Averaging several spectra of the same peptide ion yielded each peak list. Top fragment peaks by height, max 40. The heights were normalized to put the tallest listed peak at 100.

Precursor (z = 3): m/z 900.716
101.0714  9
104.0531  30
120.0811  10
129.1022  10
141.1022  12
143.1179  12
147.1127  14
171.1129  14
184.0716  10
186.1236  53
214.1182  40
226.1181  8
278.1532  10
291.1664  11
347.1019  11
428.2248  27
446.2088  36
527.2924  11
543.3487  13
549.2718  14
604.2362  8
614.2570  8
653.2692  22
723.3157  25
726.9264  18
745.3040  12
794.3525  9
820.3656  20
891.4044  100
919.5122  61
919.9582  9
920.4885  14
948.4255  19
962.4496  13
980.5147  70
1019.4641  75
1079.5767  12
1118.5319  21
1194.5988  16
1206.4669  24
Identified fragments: 104.05: immonium M, 120.08: immonium F, 129.10: y1-H2O, 147.11: y1, 186.12: a2, 214.12: b2, 226.12: int(GAP), 278.15: y2, 347.10: int(ACGD), 446.21: y9++, 549.27: y5, 723.32: y7, 820.37: y8, 891.40: y9, 948.43: y10, 1206.47: b11
First choice: NVGSFDNNDENVGSGM[Oxidation]VGAPACGDVMK [90%]
Monoisotopic mass: 2699.1262 Da
Protein's organism: Escherichia coli

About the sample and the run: This sample is of Escherichia coli origin. The experiment used HCD for fragmentation.